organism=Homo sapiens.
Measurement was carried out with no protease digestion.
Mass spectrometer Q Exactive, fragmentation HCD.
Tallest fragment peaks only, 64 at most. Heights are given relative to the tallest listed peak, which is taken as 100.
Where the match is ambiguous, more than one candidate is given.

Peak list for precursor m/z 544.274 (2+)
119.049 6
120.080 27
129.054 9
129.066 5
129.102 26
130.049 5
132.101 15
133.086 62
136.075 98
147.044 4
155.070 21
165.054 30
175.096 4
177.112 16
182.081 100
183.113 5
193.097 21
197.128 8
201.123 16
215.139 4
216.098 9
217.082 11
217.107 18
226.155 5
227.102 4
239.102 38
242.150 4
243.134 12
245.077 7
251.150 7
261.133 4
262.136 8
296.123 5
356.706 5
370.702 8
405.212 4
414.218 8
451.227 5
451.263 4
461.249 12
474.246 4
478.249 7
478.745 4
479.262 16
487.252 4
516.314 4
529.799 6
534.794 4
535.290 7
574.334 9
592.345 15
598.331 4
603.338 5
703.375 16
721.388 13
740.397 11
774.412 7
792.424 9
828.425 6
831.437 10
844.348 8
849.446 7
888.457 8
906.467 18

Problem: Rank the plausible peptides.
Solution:
- EVIHLEAGGY (0.99)

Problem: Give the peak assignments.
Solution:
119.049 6 n/a
120.080 27 n/a
129.054 9 n/a
129.066 5 int. AG
129.102 26 n/a
130.049 5 n/a
132.101 15 n/a
133.086 62 n/a
136.075 98 immonium Y
147.044 4 n/a
155.070 21 n/a
165.054 30 n/a
175.096 4 n/a
177.112 16 n/a
182.081 100 y1
183.113 5 n/a
193.097 21 n/a
197.128 8 n/a
201.123 16 a2
215.139 4 int. LE-CO
216.098 9 n/a
217.082 11 n/a
217.107 18 n/a
226.155 5 n/a
227.102 4 n/a
239.102 38 y2
242.150 4 n/a
243.134 12 int. LE
245.077 7 n/a
251.150 7 int. IH
261.133 4 n/a
262.136 8 n/a
296.123 5 y3
356.706 5 n/a
370.702 8 n/a
405.212 4 n/a
414.218 8 n/a
451.227 5 int. HLEA
451.263 4 a4
461.249 12 b4-H2O
474.246 4 n/a
478.249 7 n/a
478.745 4 n/a
479.262 16 b4
487.252 4 n/a
516.314 4 n/a
529.799 6 n/a
534.794 4 n/a
535.290 7 n/a
574.334 9 b5-H2O
592.345 15 b5
598.331 4 n/a
603.338 5 n/a
703.375 16 b6-H2O
721.388 13 b6
740.397 11 n/a
774.412 7 b7-H2O
792.424 9 b7
828.425 6 n/a
831.437 10 b8-H2O
844.348 8 n/a
849.446 7 b8
888.457 8 b9-H2O
906.467 18 b9

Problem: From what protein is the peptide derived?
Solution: Alsin (ALS2, Q96Q42), residues 560 to 569.

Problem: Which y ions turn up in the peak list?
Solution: y1, y2 and y3.